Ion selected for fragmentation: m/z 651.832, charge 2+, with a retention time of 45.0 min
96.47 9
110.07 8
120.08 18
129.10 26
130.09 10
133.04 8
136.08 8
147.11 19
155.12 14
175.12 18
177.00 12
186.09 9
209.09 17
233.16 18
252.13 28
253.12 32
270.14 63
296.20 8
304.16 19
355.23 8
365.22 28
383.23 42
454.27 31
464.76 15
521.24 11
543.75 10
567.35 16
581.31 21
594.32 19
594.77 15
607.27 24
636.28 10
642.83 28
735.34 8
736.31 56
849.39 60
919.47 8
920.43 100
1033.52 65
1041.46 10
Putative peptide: (+26)-DKLAIESSEER
Confidence: 0.85
Runners-up: -
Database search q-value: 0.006
Neutral mass: 1301.649 Da
Assigned peaks:
920.43	y8
1033.52	y9
270.14	b2
849.39	y7
736.31	y6
383.23	b3
253.12	b2-NH3
454.27	b4
365.22	b3-H2O
252.13	b2-H2O
642.83	p-H2O^2
607.27	y5
581.31	y10^2
304.16	y2
175.12	y1
567.35	b5
355.23	a3

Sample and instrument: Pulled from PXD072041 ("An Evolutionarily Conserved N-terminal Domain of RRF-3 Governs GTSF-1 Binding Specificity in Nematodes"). The study covers Caenorhabditis briggsae and Pristionchus pacificus. Sample details: material: whole animals (gravid adults); genotype: wild type; treatment: IgG control (rabbit IgG); time: adult; extract: immunoprecipitation. Cleaved with trypsin. The instrument was Q Exactive Plus, and the fragmentation method was HCD.